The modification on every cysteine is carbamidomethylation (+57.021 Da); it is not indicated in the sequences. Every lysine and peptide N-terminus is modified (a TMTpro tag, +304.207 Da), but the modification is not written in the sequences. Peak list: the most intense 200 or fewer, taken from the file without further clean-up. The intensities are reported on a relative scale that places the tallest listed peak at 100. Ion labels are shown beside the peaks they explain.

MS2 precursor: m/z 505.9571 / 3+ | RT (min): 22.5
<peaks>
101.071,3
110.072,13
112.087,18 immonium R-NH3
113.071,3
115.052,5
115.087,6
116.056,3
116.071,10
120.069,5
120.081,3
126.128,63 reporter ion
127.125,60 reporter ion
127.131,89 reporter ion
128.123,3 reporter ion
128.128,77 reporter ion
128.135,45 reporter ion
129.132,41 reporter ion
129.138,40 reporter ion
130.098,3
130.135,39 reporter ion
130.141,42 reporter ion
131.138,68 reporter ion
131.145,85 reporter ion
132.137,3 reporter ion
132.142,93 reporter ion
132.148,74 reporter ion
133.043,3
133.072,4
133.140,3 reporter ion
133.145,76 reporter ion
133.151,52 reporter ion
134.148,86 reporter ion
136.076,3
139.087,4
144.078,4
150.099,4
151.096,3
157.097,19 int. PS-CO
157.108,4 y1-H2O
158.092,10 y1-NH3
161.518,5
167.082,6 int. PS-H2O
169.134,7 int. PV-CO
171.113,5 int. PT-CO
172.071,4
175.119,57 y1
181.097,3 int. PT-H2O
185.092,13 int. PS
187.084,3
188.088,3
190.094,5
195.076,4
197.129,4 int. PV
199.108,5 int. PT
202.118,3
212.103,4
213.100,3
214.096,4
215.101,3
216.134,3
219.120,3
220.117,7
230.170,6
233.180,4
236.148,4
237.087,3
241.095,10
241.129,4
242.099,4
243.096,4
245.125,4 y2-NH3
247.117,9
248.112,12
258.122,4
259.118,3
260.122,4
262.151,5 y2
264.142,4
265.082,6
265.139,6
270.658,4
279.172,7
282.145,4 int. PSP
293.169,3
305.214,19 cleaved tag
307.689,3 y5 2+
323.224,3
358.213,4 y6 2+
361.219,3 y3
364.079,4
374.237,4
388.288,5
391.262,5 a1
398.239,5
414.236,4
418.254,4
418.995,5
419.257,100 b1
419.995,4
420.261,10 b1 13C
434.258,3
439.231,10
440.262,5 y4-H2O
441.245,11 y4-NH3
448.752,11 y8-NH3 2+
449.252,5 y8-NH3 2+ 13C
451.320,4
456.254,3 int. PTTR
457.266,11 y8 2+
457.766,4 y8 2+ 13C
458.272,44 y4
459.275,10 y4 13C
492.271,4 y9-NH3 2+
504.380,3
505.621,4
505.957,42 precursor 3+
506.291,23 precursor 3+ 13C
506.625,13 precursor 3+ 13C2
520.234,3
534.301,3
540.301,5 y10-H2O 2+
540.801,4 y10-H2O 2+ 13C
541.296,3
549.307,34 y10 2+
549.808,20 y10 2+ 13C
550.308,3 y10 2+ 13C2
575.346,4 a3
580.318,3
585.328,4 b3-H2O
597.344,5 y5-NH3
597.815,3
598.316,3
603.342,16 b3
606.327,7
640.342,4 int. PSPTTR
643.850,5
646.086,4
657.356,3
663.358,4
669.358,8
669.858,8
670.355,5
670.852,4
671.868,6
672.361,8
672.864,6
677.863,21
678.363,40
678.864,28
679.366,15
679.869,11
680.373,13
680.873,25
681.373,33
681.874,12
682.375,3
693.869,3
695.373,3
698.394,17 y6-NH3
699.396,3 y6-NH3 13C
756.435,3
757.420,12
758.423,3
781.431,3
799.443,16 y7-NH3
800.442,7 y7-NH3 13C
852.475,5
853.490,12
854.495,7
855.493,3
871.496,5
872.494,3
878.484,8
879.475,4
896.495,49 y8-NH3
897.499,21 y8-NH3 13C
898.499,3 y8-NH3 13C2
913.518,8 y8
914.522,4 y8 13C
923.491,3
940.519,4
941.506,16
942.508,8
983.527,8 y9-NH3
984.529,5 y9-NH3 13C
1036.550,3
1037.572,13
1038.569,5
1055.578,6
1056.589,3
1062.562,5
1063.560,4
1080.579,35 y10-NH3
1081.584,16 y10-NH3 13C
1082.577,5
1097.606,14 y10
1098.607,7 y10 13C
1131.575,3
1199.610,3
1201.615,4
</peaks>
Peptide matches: {"NPSPTTRPVSR": "99%"}
PTMs: only the fixed ones
Calculated monoisotopic mass: 1514.8490 Da
Share of listed intensity explained: 71%
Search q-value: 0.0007
Species: Homo sapiens
Neutral mass: 1514.849 Da

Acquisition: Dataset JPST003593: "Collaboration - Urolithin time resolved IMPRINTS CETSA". Organism of origin: Homo sapiens. HEK293 cells treated, heat-challenged (IMPRINTS-CETSA), soluble proteins digested, TMT16-labelled, pooled and fractionated offline; fractions analysed by LC-MS/MS on a Q Exactive. Experimental condition: strain: HEK293; material: cells; fraction: 8. Proteins were digested with trypsin. Which instrument and fragmentation? Q Exactive and HCD.